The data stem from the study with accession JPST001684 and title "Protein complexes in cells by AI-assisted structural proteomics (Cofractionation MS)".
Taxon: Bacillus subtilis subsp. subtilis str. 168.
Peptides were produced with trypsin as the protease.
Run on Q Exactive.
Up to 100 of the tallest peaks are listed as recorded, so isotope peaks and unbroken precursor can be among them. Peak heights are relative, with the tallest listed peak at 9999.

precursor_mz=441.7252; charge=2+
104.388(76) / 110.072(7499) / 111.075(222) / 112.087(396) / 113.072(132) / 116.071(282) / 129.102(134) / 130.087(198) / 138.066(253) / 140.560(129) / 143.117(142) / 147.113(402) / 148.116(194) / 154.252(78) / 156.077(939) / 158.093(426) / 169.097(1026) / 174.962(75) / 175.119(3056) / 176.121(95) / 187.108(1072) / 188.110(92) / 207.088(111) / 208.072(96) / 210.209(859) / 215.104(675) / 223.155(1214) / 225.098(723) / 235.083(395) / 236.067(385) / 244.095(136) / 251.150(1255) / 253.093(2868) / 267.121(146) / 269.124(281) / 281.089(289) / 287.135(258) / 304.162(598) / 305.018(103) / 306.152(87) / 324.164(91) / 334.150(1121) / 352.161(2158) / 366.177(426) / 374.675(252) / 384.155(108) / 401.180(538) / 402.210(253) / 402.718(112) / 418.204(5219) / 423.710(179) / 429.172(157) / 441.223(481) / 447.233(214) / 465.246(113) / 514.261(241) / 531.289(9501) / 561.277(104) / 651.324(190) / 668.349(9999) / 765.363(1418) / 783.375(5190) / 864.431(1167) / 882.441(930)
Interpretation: VDHLNER, probability 99%
Modified residues: none | Formula: C36H59N13O13 | Monoisotopic mass: 881.4355 Da | Explained intensity: 86% | Bonds covered: 6 of 6 | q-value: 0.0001 | From protein: Aminopeptidase AmpS (ampS, P39762) | Taxon: Bacillus subtilis | Measured neutral mass: 881.436 Da | Residues the ladder does not order: none
Fragment matches: 175.12 y1 +R; 304.16 y2 +E; 418.20 y3 +N; 531.29 y4 +L; 668.35 y5 +H; 783.38 y6 +D; 215.10 b2 +VD; 352.16 b3 +H; 465.25 b4 +L; 158.09 y1-NH3; 287.14 y2-NH3; 401.18 y3-NH3; 514.26 y4-NH3; 651.32 y5-NH3; 765.36 y6-H2O; 334.15 b3-H2O; 447.23 b4-H2O; 561.28 b5-H2O; 187.11 a2; 324.16 a3; 882.44 prec; 223.16 int. HL-CO; 225.10 int. DH-CO; 244.10 int. NE; 251.15 int. HL; 253.09 int. DH; 366.18 int. DHL; 110.07 imm. H; 112.09 imm. R-NH3; 111.08 imm. H 13C; 176.12 y1 13C; 188.11 a2 13C